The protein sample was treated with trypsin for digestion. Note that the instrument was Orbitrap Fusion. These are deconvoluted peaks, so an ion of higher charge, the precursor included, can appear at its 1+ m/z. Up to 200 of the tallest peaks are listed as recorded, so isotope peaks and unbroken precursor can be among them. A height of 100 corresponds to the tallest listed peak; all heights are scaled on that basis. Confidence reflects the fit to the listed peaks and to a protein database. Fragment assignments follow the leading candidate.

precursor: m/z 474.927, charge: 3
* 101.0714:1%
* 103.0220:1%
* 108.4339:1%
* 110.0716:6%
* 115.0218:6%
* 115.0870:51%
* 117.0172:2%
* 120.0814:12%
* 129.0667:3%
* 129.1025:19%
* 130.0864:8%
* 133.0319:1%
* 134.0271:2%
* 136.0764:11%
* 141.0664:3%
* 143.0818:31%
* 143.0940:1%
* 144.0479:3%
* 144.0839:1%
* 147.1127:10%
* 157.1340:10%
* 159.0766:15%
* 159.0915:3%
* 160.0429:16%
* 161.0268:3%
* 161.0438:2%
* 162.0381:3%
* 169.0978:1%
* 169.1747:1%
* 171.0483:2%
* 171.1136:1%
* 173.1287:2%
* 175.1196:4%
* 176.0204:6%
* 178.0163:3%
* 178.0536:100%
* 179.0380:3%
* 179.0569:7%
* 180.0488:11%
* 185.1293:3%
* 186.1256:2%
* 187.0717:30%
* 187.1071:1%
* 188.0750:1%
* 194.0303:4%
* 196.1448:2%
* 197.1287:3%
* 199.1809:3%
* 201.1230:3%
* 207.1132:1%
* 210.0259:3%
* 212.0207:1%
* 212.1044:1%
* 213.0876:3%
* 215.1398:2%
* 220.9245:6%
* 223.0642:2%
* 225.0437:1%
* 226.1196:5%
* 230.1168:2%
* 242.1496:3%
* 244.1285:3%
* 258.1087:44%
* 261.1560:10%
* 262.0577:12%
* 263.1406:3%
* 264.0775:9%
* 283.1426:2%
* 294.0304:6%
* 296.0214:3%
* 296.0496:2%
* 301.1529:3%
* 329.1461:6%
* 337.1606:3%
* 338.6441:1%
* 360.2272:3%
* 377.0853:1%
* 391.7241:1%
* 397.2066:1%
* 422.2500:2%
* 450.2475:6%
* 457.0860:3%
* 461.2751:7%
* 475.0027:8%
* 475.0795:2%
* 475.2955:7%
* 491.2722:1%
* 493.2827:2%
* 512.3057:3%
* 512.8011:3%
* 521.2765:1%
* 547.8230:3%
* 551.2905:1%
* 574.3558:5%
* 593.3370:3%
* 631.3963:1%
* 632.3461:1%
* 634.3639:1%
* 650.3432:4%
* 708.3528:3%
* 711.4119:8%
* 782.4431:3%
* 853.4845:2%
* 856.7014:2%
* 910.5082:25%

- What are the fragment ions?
  115.0870	a2
258.1087	b3
143.0818	b2
910.5082	y9
129.1025	y1-H2O
261.1560	y2
147.1127	y1
711.4119	y6
130.0864	y1-NH3
461.2751	y4
329.1461	b4
110.0716	imm. H
574.3558	y5
512.3057	y10 2+
244.1285	y2-NH3
547.8230	y11 2+
242.1496	internal ALG
301.1529	a4
782.4431	y7
360.2272	y3
337.1606	internal GAAH
230.1168	a3
853.4845	y8
144.0839	b2 isotope
632.3461	y13-NH3 2+
391.7241	y7 2+

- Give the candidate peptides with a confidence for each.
  AADAALGAAHITVNK - very strong, 99%